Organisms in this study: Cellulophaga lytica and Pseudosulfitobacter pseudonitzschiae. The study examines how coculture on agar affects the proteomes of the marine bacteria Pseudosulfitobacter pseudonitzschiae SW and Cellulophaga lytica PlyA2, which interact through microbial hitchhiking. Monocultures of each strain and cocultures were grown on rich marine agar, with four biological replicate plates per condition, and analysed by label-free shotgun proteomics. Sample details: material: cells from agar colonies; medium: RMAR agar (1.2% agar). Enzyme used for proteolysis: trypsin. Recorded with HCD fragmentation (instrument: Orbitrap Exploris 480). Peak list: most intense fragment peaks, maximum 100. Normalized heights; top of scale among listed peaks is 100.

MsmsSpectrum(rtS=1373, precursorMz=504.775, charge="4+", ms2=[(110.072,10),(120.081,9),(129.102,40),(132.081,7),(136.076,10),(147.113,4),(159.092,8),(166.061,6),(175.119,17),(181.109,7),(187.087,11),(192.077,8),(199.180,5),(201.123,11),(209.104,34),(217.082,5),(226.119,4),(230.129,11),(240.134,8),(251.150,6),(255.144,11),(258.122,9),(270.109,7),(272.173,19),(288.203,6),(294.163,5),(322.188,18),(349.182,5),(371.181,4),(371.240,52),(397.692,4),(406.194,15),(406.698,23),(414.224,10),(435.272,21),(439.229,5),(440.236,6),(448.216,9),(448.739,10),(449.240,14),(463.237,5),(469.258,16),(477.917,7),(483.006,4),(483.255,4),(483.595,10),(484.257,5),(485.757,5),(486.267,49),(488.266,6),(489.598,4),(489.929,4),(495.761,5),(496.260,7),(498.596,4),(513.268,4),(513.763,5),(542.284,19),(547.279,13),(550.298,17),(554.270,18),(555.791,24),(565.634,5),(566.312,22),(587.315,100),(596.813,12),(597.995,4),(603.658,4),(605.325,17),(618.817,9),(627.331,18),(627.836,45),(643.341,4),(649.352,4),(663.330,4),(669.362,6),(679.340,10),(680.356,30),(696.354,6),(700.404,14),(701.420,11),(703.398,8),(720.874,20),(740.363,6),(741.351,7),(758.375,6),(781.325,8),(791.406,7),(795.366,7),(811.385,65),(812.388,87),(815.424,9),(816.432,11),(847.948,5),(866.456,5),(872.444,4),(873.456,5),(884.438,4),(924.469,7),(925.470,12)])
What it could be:
1) AHLLDEKVTSNKNMFIR: very strong, 99%
Monoisotopic mass: 2015.0622 Da | Matched intensity: 24% | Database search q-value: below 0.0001 | Species: Cellulophaga lytica | Order taken from the database: A1-H2, T9-K12
Explained peaks: [(110.072, "immonium H"), (120.081, "immonium F"), (175.119, "y(1)"), (181.109, "a(2)"), (209.104, "b(2)"), (288.203, "y(2)"), (322.188, "b(3)"), (435.272, "b(4)"), (484.257, "b(13)+++"), (489.598, "y(12)+++"), (489.929, "y(12)+++ 13C"), (495.761, "b(9)-NH3++"), (496.260, "y(8)-H2O++"), (547.279, "y(9)-NH3++"), (550.298, "b(5)"), (555.791, "y(9)++"), (565.634, "y(14)+++"), (566.312, "y(4)"), (596.813, "y(10)-NH3++"), (605.325, "y(10)++"), (663.330, "y(5)-NH3"), (679.340, "b(6)"), (680.356, "y(5)"), (791.406, "b(14)++"), (847.948, "y(14)++")]
Probably co-isolated: AWRQPGDITDVPR, 3+, precursor 504.26. Ions: b(2) 258.122, y(2) 272.173, y(3) 371.240, b(3) 414.224, y(4) 486.267, b(4) 542.284, y(5) 587.315, b(6) 696.354, b(7) 811.385, y(7) 815.424, y(8) 872.444, b(8) 924.469